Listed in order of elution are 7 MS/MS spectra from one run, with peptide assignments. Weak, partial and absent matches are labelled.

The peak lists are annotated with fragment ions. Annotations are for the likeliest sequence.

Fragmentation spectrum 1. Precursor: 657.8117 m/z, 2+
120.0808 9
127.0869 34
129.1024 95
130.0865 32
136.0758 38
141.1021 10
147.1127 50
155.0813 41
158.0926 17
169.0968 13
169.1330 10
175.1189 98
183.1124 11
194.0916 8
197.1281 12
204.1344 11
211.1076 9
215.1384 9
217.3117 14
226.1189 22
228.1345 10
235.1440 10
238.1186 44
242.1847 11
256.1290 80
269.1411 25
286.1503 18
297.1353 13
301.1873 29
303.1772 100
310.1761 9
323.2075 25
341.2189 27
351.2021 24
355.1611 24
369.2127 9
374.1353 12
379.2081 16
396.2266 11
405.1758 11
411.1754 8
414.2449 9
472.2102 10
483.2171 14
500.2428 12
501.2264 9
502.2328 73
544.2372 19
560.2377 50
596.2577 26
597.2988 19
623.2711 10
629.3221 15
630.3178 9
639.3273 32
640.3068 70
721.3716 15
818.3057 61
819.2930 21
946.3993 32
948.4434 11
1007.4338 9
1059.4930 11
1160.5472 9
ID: none found
Precursor neutral mass: 1313.609 Da

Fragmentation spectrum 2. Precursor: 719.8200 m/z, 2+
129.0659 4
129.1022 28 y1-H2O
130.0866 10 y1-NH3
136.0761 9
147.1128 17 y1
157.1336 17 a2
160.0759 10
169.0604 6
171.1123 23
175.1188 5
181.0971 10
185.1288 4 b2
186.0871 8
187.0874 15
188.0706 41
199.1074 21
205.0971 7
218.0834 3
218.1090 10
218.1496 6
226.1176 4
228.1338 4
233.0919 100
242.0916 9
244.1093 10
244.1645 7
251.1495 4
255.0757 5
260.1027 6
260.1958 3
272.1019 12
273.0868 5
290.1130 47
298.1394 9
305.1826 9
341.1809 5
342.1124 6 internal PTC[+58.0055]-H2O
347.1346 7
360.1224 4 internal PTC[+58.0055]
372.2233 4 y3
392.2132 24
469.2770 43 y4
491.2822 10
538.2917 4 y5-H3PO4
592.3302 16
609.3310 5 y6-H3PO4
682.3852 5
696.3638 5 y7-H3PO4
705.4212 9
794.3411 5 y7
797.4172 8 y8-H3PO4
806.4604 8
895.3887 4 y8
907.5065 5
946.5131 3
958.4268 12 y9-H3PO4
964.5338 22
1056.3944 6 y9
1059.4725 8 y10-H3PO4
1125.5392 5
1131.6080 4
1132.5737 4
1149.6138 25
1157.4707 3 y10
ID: ALPTC[+58.0055]TSAS[+79.9663]PPQK
Probability correct: 85%
Next best: something else (prob. 15%)
Precursor neutral mass: 1437.625 Da

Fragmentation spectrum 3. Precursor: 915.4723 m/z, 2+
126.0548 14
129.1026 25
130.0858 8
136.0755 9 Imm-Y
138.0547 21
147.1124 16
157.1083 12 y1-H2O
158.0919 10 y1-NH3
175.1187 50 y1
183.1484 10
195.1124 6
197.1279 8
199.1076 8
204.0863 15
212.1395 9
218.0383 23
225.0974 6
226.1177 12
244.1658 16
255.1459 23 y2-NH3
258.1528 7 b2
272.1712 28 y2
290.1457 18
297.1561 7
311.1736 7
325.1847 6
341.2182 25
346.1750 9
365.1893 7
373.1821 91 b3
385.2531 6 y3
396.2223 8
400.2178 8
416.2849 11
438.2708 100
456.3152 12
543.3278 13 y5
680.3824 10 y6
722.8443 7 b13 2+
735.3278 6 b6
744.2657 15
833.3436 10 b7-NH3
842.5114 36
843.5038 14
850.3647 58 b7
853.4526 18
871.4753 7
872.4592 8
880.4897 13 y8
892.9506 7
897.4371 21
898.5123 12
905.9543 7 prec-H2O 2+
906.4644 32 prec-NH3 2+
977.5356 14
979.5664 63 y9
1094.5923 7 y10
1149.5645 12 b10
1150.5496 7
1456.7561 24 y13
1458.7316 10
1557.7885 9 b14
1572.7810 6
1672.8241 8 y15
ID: RTDAYQDVSIHGTLPR selected as M+1
Probability correct: 99%
Next best: none found
Formula: C78H125N25O26
Calculated mass: 1827.9228 Da
Precursor neutral mass: 1828.930 Da (M+1 peak)

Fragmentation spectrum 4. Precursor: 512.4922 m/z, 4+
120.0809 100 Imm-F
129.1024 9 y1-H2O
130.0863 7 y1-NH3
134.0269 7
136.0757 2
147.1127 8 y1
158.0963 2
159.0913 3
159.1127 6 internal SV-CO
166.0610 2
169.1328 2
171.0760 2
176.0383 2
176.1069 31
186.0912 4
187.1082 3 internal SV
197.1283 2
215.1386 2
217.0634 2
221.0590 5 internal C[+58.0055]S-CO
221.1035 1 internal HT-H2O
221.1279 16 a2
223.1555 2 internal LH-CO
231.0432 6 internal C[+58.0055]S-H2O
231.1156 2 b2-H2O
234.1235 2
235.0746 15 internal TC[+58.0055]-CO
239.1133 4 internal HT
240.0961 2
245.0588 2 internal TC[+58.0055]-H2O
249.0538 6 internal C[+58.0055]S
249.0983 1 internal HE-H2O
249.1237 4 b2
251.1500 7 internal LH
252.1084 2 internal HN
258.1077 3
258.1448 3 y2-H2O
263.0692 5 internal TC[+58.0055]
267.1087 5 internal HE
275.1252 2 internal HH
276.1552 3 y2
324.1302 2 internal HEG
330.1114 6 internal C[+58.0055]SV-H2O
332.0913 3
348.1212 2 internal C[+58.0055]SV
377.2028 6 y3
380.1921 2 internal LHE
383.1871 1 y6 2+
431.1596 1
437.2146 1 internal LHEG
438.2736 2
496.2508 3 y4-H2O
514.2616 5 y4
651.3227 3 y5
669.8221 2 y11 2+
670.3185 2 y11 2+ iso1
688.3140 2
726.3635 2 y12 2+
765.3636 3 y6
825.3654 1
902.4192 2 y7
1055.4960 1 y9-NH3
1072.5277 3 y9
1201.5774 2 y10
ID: FTC[+58.0055]SVLHEGLHNHHTEK
Probability correct: 90%
Next best: none found
Precursor neutral mass: 2045.940 Da

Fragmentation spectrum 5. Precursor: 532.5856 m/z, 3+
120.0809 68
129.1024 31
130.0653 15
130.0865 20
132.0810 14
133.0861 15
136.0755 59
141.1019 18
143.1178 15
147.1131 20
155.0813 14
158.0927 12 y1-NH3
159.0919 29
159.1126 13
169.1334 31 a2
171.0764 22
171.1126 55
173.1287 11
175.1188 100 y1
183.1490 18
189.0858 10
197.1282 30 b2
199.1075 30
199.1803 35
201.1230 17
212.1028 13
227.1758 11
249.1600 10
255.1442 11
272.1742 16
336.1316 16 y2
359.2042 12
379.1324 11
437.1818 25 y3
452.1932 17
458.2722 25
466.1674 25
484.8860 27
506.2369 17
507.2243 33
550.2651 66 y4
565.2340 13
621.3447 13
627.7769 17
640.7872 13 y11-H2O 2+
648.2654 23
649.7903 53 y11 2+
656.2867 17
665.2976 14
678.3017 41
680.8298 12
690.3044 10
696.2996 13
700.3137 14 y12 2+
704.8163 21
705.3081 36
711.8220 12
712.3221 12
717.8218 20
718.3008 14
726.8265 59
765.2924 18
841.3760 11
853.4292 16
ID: VPTPNVSVVDLTC(+58.01)R, carrying a calcium ion in place of two protons (+37.947 Da) at an undetermined site
Probability correct: 40%
Next best: something else (prob. 60%)
Precursor neutral mass: 1594.735 Da

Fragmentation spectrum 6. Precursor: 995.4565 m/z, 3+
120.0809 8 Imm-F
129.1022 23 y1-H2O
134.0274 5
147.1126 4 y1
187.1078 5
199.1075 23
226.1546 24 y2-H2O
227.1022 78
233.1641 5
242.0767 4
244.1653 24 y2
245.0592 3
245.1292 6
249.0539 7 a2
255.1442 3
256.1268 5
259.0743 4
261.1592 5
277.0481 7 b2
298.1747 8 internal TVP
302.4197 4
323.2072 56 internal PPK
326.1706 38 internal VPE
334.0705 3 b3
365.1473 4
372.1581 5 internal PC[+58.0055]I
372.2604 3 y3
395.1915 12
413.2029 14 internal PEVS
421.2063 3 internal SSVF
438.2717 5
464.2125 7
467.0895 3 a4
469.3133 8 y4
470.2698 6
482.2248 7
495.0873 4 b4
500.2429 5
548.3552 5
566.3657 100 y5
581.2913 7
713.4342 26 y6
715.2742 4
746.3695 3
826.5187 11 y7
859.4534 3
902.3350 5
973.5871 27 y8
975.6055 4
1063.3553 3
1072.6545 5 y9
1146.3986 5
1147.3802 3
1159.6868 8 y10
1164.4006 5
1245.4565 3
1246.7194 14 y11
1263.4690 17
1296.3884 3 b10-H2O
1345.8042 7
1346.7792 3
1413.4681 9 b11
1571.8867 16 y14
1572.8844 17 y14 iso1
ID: DC[+58.0055]GC[+58.0055]K[+58.0055]PC[+58.0055]IC[+58.0055]TVPEVSSVFIFPPKPK
Probability correct: 35%
Next best: something else (prob. 65%)
Precursor neutral mass: 2983.348 Da

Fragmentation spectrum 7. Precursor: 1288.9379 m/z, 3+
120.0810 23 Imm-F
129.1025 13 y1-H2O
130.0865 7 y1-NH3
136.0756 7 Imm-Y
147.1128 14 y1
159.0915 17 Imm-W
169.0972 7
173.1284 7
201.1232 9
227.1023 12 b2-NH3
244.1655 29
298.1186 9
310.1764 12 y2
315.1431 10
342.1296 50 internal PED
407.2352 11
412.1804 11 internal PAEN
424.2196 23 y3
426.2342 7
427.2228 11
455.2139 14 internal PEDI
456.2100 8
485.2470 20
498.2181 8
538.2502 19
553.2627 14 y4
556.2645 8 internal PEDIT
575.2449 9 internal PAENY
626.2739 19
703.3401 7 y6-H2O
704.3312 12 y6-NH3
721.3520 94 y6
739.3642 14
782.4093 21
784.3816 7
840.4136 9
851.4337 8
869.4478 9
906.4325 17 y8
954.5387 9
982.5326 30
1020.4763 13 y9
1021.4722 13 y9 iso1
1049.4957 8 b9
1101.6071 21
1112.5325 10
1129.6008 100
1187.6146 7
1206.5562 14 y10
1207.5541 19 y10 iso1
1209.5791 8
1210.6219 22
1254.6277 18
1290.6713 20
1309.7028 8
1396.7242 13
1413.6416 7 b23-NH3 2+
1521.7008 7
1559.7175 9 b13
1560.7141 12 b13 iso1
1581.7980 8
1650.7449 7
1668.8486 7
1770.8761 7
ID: DKVSLTC[+58.0055]MITDFFPEDITVEWQWNGQPAENYK selected as M+2
Probability correct: 50%
Next best: DKVSLTC[+58.0055]MITDFFPEDITVEWQWN[+0.9840]GQPAENYK selected as M+1 (prob. 20%); DKVSLTC[+58.0055]MITDFFPEDITVEWQ[+0.9840]WNGQPAENYK selected as M+1 (prob. 15%)
Precursor neutral mass: 3863.792 Da (M+2 peak)

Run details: organism=Mus musculus. The study asks how the histone H2A/H2B chaperone FACT silences endogenous retroviruses in mouse embryonic stem cells. To find Ssrp1 interaction partners, HA-tagged Ssrp1 was immunoprecipitated from mouse embryonic stem cells and compared with cells expressing the HA tag alone. Sample conditions: strain: E14 embryonic stem cells; material: cells; treatment: bait: 3HA-Ssrp1; extract: anti-HA immunoprecipitation. Digestion protease: trypsin. The mass spectrometer used was Q Exactive, with HCD as the fragmentation method.